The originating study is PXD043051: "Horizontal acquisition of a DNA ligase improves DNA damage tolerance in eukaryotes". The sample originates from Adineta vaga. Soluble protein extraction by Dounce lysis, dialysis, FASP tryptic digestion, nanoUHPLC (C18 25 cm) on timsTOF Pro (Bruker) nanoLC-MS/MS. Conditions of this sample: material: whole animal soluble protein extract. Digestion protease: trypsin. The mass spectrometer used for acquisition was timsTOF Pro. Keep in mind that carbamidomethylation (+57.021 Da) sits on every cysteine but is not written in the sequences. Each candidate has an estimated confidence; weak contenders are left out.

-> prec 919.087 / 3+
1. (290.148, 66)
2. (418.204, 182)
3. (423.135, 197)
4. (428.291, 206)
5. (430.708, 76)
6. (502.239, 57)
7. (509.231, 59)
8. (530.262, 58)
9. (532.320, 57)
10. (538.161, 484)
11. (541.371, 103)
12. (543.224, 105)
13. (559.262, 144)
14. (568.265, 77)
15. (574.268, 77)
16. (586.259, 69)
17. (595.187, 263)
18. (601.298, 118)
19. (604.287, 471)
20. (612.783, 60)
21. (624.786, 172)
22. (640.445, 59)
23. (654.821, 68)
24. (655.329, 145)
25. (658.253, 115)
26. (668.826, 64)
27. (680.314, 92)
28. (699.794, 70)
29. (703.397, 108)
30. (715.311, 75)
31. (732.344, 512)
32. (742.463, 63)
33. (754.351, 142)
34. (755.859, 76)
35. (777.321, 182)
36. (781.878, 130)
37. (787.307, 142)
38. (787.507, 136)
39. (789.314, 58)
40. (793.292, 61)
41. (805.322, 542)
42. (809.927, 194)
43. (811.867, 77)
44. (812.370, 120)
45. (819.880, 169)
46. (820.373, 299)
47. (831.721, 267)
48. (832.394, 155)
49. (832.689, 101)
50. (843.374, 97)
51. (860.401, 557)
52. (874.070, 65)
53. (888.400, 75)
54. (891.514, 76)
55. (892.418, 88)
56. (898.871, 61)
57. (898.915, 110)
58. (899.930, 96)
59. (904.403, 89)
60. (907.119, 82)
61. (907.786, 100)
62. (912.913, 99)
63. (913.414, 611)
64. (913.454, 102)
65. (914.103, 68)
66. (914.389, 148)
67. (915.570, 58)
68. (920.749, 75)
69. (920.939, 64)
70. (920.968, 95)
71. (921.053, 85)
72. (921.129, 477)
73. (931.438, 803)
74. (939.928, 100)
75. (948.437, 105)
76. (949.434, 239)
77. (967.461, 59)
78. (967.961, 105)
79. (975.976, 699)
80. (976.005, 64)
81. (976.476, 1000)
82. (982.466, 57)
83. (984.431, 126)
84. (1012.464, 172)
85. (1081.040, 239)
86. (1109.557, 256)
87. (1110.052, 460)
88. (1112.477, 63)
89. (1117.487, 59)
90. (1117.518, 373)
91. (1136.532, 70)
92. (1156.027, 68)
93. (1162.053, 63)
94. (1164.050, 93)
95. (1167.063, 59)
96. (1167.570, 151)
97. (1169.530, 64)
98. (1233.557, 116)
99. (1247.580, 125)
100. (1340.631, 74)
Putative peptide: FDCDGPIPAHLLGNMWAQQWQDR, 0.99
Mods: only the fixed ones
Chemical formula: C122H175N35O35S2
Bond coverage: 14 of 22
Protein match: Angiotensin-converting enzyme (EDS130_LOCUS14438, A0A814G0Q4)
Protein positions: 324-346
What each peak is: y2 = 290.148 | y3 = 418.204 | y4 = 604.287 | y5 = 732.344 | y6 = 860.401 | y6++ = 430.708 | y7 = 931.438 | y8 = 1117.518 | y8++ = 559.262 | y9++ = 624.786 | y16++ = 975.976 | y18++ = 1081.040 | y19++ = 1109.557 | y20++ = 1167.063 | y21+++ = 831.721 | b3 = 423.135 | b4 = 538.161 | b5 = 595.187 | b7 = 805.322 | b12++ = 668.826 | b14++ = 754.351 | b15++ = 819.880 | b16++ = 912.913 | b17++ = 948.437 | b18++ = 1012.464 | b20++ = 1169.530 | b21++ = 1233.557 | y5-NH3 = 715.311 | y6-NH3 = 843.374 | y16-NH3++ = 967.461 | b7-H2O = 787.307 | b16-NH3++ = 904.403 | b17-NH3++ = 939.928 | a7 = 777.321 | prec-NH3+++ = 913.414 | y16-NH3++ 13C = 967.961 | y16++ 13C = 976.476 | y19++ 13C = 1110.052 | y20++ 13C = 1167.570